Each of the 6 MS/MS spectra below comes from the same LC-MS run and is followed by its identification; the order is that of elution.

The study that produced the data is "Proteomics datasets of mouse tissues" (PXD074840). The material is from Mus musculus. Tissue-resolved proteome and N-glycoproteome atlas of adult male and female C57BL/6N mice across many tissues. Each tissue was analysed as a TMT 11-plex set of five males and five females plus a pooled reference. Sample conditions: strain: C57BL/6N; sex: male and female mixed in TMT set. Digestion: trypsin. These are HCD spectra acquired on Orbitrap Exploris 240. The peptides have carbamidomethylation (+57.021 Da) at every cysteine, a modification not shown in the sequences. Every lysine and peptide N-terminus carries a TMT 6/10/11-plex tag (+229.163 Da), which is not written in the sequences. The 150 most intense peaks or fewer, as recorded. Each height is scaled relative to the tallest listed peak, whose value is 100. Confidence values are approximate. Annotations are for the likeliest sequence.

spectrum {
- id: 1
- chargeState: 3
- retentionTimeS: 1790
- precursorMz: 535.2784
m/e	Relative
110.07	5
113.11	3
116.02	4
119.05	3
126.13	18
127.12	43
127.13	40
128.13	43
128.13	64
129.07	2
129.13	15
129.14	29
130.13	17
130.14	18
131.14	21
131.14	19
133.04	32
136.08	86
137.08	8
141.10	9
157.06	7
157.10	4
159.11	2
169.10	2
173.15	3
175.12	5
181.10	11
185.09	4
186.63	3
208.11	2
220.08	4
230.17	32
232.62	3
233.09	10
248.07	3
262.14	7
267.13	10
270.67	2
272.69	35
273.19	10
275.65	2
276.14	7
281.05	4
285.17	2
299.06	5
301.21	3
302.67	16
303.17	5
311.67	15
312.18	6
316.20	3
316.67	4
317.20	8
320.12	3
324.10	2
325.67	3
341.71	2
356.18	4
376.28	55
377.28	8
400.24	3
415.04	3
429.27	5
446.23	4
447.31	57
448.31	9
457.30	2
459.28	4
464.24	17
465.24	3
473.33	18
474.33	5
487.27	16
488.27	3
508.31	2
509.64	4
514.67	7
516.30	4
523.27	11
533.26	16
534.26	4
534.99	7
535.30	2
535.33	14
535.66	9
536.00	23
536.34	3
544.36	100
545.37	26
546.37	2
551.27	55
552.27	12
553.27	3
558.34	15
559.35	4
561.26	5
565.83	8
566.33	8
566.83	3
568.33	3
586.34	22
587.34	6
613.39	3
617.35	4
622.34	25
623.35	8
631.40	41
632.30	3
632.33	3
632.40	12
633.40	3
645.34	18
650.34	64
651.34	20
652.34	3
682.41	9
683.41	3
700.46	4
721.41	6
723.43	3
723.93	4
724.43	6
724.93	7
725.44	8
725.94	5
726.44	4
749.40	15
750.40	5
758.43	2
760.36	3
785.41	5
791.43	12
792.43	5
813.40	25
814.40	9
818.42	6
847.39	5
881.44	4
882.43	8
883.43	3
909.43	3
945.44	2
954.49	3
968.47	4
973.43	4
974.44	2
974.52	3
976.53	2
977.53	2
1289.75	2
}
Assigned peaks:
mz,ion
376.28,y1 +K
447.31,y2 +A
544.36,y3 +P
272.69,y3++
631.40,y4 +S
316.20,y4++
791.43,y5 +C
954.49,y6 +Y
317.20,b1 +S
464.24,b2 +M(ox)
551.27,b3 +S
650.34,b4 +V
813.40,b5 +Y
973.43,b6 +C
613.39,y4-H2O
400.24,b2-CH4SO
487.27,b3-CH4SO
533.26,b3-H2O
586.34,b4-CH4SO
632.33,b4-H2O
749.40,b5-CH4SO
909.43,b6-CH4SO
523.27,a3
622.34,a4
785.41,a5
945.44,a6
141.10,PA-CO internal
157.10,SP-CO internal
169.10,PA internal
185.09,SP internal
220.08,CS-CO internal
248.07,CS internal
324.10,YC internal
133.04,imm C(cam)
136.08,imm Y
230.17,cleaved tag
126.13,tag reporter
127.12,tag reporter
127.13,tag reporter
128.13,tag reporter
128.13,tag reporter
129.13,tag reporter
129.14,tag reporter
130.13,tag reporter
130.14,tag reporter
131.14,tag reporter
131.14,tag reporter
137.08,imm Y 13C
273.19,y3++ 13C
377.28,y1 13C
448.31,y2 13C
465.24,b2 13C
488.27,b3-CH4SO 13C
534.26,b3-H2O 13C
545.37,y3 13C
546.37,y3 13C2
552.27,b3 13C
587.34,b4-CH4SO 13C
623.35,a4 13C
632.40,y4 13C
633.40,y4 13C2
651.34,b4 13C
652.34,b4 13C2
750.40,b5-CH4SO 13C
792.43,y5 13C
814.40,b5 13C
974.44,b6 13C
Possible peptides:
  SM(ox)SVYCSPAK, 0.99

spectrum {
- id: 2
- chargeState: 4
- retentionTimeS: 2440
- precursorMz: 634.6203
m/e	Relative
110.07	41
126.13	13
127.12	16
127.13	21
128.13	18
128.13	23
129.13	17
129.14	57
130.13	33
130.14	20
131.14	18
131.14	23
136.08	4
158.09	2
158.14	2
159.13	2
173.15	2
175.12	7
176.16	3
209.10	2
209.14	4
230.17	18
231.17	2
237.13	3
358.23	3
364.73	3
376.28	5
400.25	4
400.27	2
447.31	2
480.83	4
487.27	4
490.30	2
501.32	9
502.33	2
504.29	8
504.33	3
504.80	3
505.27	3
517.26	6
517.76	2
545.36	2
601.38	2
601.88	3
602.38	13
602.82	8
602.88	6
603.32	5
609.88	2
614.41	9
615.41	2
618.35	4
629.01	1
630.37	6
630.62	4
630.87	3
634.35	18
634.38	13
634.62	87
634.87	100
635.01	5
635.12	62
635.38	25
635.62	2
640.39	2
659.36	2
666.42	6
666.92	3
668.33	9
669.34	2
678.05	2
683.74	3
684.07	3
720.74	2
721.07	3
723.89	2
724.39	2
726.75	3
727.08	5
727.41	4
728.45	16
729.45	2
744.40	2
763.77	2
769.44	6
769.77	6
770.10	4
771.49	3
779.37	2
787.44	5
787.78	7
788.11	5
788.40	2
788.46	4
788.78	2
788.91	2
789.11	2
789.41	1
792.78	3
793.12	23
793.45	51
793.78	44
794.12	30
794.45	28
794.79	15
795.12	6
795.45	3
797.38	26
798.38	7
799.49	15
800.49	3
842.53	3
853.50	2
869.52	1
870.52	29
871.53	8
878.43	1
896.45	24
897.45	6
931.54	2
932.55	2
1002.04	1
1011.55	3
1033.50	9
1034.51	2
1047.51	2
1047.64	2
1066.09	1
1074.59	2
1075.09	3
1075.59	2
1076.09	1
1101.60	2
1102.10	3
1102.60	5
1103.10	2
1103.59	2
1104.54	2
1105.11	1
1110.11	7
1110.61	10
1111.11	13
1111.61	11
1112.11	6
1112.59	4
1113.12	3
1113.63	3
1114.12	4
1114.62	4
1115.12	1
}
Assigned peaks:
mz,ion
376.28,y1 +K
504.33,y2 +Q
480.83,y4++ +VK
545.36,y5++ +E
609.88,y6++ +E
666.42,y7++ +L
683.74,y11+++
726.75,y12+++ +E
358.23,b1 +Q
487.27,b2 +E
602.82,b6++
659.36,b7++ +L
723.89,b8++ +E
678.05,b11+++ +EVK
720.74,b12+++ +Q
630.37,precursor-NH3++++
634.62,precursor++++
230.17,cleaved tag
126.13,tag reporter
127.12,tag reporter
127.13,tag reporter
128.13,tag reporter
128.13,tag reporter
129.13,tag reporter
129.14,tag reporter
130.13,tag reporter
130.14,tag reporter
131.14,tag reporter
131.14,tag reporter
231.17,cleaved tag 13C
603.32,b6++ 13C
630.62,precursor-NH3++++ 13C
630.87,precursor-NH3++++ 13C2
634.87,precursor++++ 13C
635.12,precursor++++ 13C2
635.38,precursor++++ 13C3
666.92,y7++ 13C
684.07,y11+++ 13C
721.07,b12+++ 13C
724.39,b8++ 13C
727.08,y12+++ 13C
727.41,y12+++ 13C2
Possible peptides:
  QEMNKDLEEVKQK, 0.90
Likely also present: GITINAAHVEYSTAAR [z=3] - y1 175.12, b2 400.27, b3 501.32, y5 505.27, b4 614.41, y6 668.33, b5 728.45, y7 797.38, b6 799.49, b7 870.52, y8 896.45, y9 1033.50, y10 1104.54

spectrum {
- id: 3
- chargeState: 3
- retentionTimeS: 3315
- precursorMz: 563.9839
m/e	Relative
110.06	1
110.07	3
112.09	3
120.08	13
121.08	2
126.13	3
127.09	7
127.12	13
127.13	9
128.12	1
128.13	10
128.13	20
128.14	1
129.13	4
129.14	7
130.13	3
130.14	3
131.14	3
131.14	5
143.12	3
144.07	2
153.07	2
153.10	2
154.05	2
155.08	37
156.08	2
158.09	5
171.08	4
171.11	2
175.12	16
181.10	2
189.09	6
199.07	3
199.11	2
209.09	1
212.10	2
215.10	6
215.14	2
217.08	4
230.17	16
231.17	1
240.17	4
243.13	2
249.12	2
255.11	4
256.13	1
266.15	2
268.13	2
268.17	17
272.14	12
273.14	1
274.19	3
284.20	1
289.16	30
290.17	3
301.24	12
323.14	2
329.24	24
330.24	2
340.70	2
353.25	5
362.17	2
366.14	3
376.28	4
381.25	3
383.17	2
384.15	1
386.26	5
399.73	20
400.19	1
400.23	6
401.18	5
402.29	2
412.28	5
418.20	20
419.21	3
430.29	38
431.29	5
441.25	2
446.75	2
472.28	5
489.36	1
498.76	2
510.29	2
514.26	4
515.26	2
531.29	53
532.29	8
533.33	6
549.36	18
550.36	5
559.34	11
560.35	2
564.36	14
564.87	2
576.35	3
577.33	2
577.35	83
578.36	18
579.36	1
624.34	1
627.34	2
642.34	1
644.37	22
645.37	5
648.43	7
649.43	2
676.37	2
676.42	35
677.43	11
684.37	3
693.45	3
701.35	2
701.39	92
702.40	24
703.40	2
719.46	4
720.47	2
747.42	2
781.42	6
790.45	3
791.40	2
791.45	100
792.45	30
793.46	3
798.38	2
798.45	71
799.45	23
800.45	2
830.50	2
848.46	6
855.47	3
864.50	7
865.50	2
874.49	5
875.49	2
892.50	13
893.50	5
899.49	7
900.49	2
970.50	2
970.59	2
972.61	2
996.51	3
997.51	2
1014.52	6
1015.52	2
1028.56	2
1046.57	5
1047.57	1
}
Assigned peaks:
mz,ion
175.12,y1 +R
289.16,y2 +N
418.20,y3 +E
531.29,y4 +I
266.15,y4++
644.37,y5 +I
701.39,y6 +G
798.45,y7 +P
399.73,y7++
899.49,y8 +T
1014.52,y9 +D
329.24,b1 +V
430.29,b2 +T
577.35,b3 +F
676.42,b4 +V
791.45,b5 +D
892.50,b6 +T
1046.57,b8 +PG
158.09,y1-NH3
272.14,y2-NH3
400.19,y3-H2O
401.18,y3-NH3
514.26,y4-NH3
627.34,y5-NH3
684.37,y6-NH3
781.42,y7-NH3
441.25,y8-H2O++
996.51,y9-H2O
498.76,y9-H2O++
412.28,b2-H2O
559.34,b3-H2O
874.49,b6-H2O
1028.56,b8-H2O
301.24,a1
402.29,a2
549.36,a3
648.43,a4
864.50,a6
127.09,PG-CO internal
143.12,GI-CO internal
155.08,PG internal
171.11,GI internal
181.10,TP-H2O internal
189.09,DT-CO internal
199.07,DT-H2O internal
199.11,TP internal
215.10,VD internal
215.14,IE-CO internal
217.08,DT internal
243.13,IE internal
249.12,TF internal
256.13,TPG internal
268.17,PGI internal
284.20,GII internal
362.17,FVD internal
381.25,PGII internal
510.29,PGIIE internal
624.34,PGIIEN internal
112.09,imm R-NH3
120.08,imm F
230.17,cleaved tag
126.13,tag reporter
127.12,tag reporter
127.13,tag reporter
128.12,tag reporter
128.13,tag reporter
128.13,tag reporter
128.14,tag reporter
129.13,tag reporter
129.14,tag reporter
130.13,tag reporter
130.14,tag reporter
131.14,tag reporter
131.14,tag reporter
121.08,imm F 13C
156.08,PG internal 13C
231.17,cleaved tag 13C
273.14,y2-NH3 13C
290.17,y2 13C
330.24,b1 13C
400.23,y7++ 13C
419.21,y3 13C
431.29,b2 13C
515.26,y4-NH3 13C
532.29,y4 13C
550.36,a3 13C
560.35,b3-H2O 13C
578.36,b3 13C
579.36,b3 13C2
645.37,y5 13C
649.43,a4 13C
677.43,b4 13C
702.40,y6 13C
703.40,y6 13C2
792.45,b5 13C
793.46,b5 13C2
799.45,y7 13C
800.45,y7 13C2
865.50,a6 13C
875.49,b6-H2O 13C
893.50,b6 13C
900.49,y8 13C
997.51,y9-H2O 13C
1015.52,y9 13C
1047.57,b8 13C
Possible peptides:
  VTFVDTPGIIENR, 0.99

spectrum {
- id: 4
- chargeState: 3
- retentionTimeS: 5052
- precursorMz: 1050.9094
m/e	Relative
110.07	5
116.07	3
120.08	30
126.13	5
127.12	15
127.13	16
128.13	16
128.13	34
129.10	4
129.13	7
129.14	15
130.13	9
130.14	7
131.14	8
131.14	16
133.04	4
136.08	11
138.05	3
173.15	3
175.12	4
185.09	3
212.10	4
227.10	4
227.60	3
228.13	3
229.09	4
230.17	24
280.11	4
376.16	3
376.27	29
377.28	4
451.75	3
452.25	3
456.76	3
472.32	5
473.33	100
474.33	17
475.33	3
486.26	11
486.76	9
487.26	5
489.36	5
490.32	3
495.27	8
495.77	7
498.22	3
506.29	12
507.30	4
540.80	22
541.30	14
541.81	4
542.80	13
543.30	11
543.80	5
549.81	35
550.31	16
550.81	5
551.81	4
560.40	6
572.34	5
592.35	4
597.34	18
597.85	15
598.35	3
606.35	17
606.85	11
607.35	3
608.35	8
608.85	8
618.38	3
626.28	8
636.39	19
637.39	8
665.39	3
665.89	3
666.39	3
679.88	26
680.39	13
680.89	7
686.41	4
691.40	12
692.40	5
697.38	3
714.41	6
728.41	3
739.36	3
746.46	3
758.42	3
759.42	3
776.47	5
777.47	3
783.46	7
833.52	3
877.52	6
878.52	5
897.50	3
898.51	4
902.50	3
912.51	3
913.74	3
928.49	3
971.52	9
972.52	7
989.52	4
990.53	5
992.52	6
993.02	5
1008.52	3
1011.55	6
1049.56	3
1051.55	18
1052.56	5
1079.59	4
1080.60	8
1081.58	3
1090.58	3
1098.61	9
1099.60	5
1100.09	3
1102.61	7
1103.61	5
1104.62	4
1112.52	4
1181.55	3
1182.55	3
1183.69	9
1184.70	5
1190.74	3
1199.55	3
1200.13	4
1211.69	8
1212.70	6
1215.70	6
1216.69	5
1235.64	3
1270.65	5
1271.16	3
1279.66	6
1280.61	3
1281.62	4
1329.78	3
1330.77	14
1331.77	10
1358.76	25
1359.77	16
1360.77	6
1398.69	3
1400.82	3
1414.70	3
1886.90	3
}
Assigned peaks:
mz,ion
376.27,y1 +K
489.36,y2 +L
560.40,y3 +A
776.47,y5 +SE
877.52,y6 +T
1079.59,y8 +MA
490.32,b2 +FI
691.40,b4 +SN
902.50,b6 +PN
989.52,b7 +S
1102.61,b8 +I
1215.70,b9 +I
971.52,b7-H2O
120.08,imm F
230.17,cleaved tag
126.13,tag reporter
127.12,tag reporter
127.13,tag reporter
128.13,tag reporter
128.13,tag reporter
129.13,tag reporter
129.14,tag reporter
130.13,tag reporter
130.14,tag reporter
131.14,tag reporter
131.14,tag reporter
377.28,y1 13C
692.40,b4 13C
777.47,y5 13C
878.52,y6 13C
972.52,b7-H2O 13C
990.53,b7 13C
1103.61,b8 13C
1104.62,b8 13C2
1216.69,b9 13C
Possible peptides:
  FISNPNSIILAVTAANTDMATSEALK, 0.90

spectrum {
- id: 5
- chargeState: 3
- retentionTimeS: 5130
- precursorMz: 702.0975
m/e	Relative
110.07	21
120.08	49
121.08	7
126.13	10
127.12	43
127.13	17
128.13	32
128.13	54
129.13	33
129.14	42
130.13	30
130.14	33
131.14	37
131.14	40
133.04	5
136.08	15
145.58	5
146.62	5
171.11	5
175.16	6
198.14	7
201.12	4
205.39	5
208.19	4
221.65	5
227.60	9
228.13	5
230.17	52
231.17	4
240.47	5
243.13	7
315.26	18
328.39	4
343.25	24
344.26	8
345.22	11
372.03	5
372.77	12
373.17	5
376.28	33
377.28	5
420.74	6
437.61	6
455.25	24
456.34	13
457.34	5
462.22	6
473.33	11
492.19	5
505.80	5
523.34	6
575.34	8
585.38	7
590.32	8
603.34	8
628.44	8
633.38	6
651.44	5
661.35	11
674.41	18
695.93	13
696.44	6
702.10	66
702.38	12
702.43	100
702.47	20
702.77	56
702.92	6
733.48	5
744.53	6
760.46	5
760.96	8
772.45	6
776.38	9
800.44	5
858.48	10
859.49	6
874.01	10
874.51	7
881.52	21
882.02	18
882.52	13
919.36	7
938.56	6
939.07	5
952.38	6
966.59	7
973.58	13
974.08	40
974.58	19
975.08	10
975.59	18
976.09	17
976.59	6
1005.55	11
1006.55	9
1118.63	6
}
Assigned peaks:
mz,ion
376.28,y1 +K
744.53,y4 +VLR
372.77,y4++
695.93,y10++
760.46,y11++ +E
881.52,y13++ +LE
343.25,b1 +I
456.34,b2 +L
585.38,b3 +E
858.48,b6 +EGS
1005.55,b7 +F
1118.63,b8 +L
628.44,y3-NH3
315.26,a1
702.10,precursor+++
120.08,imm F
230.17,cleaved tag
126.13,tag reporter
127.12,tag reporter
127.13,tag reporter
128.13,tag reporter
128.13,tag reporter
129.13,tag reporter
129.14,tag reporter
130.13,tag reporter
130.14,tag reporter
131.14,tag reporter
131.14,tag reporter
121.08,imm F 13C
231.17,cleaved tag 13C
344.26,b1 13C
377.28,y1 13C
457.34,b2 13C
696.44,y10++ 13C
702.43,precursor+++ 13C
702.77,precursor+++ 13C2
760.96,y11++ 13C
882.02,y13++ 13C
882.52,y13++ 13C2
1006.55,b7 13C
Possible peptides:
  ILEEGSFLLEVLRK, 0.99

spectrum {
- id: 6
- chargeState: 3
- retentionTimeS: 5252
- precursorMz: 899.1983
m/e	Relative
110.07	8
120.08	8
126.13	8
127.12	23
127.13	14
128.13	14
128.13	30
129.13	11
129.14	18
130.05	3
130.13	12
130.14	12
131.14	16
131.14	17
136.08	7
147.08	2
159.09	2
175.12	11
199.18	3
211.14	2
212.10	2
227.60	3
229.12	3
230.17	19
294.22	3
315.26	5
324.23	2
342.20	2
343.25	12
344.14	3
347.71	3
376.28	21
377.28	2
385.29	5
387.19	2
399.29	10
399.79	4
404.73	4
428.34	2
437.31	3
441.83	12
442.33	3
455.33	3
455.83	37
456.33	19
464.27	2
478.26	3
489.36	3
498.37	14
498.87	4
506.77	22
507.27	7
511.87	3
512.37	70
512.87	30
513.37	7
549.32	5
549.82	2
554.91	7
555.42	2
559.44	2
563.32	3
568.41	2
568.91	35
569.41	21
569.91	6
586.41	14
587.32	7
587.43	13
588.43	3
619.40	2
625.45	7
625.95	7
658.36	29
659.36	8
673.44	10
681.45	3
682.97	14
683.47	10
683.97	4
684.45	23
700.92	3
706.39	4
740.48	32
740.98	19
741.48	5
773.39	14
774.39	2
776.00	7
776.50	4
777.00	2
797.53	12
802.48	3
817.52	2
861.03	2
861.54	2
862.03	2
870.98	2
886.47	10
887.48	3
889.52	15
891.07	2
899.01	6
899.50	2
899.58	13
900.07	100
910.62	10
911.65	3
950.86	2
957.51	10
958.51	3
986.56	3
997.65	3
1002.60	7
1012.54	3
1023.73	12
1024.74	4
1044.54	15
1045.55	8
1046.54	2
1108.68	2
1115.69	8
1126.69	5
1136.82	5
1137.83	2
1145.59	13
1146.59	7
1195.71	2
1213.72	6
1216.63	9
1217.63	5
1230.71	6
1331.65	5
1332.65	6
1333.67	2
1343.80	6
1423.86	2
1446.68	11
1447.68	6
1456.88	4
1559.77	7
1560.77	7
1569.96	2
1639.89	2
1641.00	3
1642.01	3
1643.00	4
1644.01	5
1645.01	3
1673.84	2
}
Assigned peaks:
mz,ion
175.12,y1 +R
587.32,y5
658.36,y6 +A
773.39,y7 +D
886.47,y8 +L
957.51,y9 +A
1044.54,y10 +S
1145.59,y11 +T
1216.63,y12 +A
1331.65,y13 +D
1446.68,y14 +D
1559.77,y15 +L
587.43,b1 +K
294.22,b1++
399.29,b3++ +PL
455.83,b4++ +L
1023.73,b5 +L
512.37,b5++
1136.82,b6 +I
568.91,b6++
625.45,b7++ +L
682.97,b8++ +D
740.48,b9++ +D
776.00,b10++ +A
817.52,b11-H2O++
861.03,b12-H2O++
559.44,a1
211.14,PL internal
229.12,LD internal
324.23,PLL internal
342.20,ILD internal
344.14,LDD internal
387.19,SALD internal
437.31,PLLL internal
230.17,cleaved tag
126.13,tag reporter
127.12,tag reporter
127.13,tag reporter
128.13,tag reporter
128.13,tag reporter
129.13,tag reporter
129.14,tag reporter
130.13,tag reporter
130.14,tag reporter
131.14,tag reporter
131.14,tag reporter
399.79,b3++ 13C
456.33,b4++ 13C
512.87,b5++ 13C
513.37,b5++ 13C2
569.41,b6++ 13C
569.91,b6++ 13C2
588.43,b1 13C
625.95,b7++ 13C
659.36,y6 13C
683.47,b8++ 13C
683.97,b8++ 13C2
740.98,b9++ 13C
741.48,b9++ 13C2
774.39,y7 13C
776.50,b10++ 13C
777.00,b10++ 13C2
861.54,b12-H2O++ 13C
862.03,b12-H2O++ 13C2
887.48,y8 13C
958.51,y9 13C
1024.74,b5 13C
1045.55,y10 13C
1046.54,y10 13C2
1137.83,b6 13C
1146.59,y11 13C
1217.63,y12 13C
1332.65,y13 13C
1333.67,y13 13C2
1447.68,y14 13C
1560.77,y15 13C
Possible peptides:
  KPLLLILDDATSALDAGNQLR, 0.99